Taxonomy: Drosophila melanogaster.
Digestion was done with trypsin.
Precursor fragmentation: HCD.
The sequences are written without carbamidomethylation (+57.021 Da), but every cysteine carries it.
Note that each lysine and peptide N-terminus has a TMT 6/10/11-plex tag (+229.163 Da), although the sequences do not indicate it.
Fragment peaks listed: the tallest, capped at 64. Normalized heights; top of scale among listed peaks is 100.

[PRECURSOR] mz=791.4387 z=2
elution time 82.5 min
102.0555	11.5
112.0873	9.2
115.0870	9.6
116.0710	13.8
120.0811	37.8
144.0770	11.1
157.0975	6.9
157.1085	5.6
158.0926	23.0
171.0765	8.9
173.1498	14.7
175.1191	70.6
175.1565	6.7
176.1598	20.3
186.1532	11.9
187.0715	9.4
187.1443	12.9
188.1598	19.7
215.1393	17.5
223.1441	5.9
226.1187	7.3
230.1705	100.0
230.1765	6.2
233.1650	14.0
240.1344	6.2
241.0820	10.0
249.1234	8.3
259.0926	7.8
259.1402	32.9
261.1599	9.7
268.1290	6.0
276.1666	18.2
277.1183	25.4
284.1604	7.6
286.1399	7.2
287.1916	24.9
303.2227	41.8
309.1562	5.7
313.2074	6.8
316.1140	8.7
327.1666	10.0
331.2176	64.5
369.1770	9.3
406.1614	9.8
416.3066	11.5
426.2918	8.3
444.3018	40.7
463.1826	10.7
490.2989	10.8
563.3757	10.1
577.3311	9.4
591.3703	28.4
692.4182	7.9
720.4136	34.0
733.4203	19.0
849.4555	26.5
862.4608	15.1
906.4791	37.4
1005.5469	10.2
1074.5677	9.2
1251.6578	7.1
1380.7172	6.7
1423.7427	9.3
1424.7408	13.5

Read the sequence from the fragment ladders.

The precursor appears at m/z 791.4387 with charge 2+; its neutral mass is 1580.863 Da.

y ions, from the C-terminus, starting at water plus a proton (19.018):
y1 175.1191: +156.1013 = R
y2 276.1666: +101.0475 = T
y4 490.2989: +214.1323 = tentatively L/I + T, order unknown
y5 577.3311: +87.0322 = S
y? 733.4203: +156.0892 = tentatively R, or G + V, order unknown
y? 862.4608: +129.0405 = E
y? 1251.6578: +389.1970 = a gap (residues unknown)
Gap from the last y ion to MH+: 330.21 = T with the terminal +229.16

We read the b series from the N-terminus, starting from a proton (1.007):
b1 331.2176: +330.2103 = T with the terminal +229.16
b2 444.3018: +113.0842 = L/I
b3 591.3703: +147.0685 = F
b4 720.4136: +129.0433 = E
b5 849.4555: +129.0419 = E
b6 906.4791: +57.0236 = G
b7 1005.5469: +99.0678 = V

From these steps alone: TLFEEGVS<214.1323>TR. Mass does not tell L from I, so L stands for either.

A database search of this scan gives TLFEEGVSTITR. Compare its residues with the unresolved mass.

Gap 214.1323 -> TI (214.132)
Its calculated mass is 1580.861 Da, and the precursor gives 1580.863.

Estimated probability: 0.99
Fragment annotation:
102.0555	imm E
112.0873	imm R-NH3
120.0811	imm F
157.0975	internal GV
157.1085	y1-H2O
158.0926	y1-NH3
175.1191	y1
187.0715	internal EG
187.1443	internal TI-CO
215.1393	internal TI
230.1705	tag ion
233.1650	internal LF-CO
241.0820	internal EE-H2O
249.1234	internal FE-CO
259.0926	internal EE
259.1402	y2-NH3
261.1599	internal LF
268.1290	internal EGV-H2O
276.1666	y2
277.1183	internal FE
286.1399	internal EGV
303.2227	a1
316.1140	internal EEG
331.2176	b1
406.1614	internal FEE
416.3066	a2
426.2918	b2-H2O
444.3018	b2
463.1826	internal FEEG
490.2989	y4
563.3757	a3
577.3311	y5
591.3703	b3
692.4182	a4
720.4136	b4
733.4203	y7
849.4555	b5
862.4608	y8
906.4791	b6
1005.5469	b7
1074.5677	b8-H2O
1251.6578	y11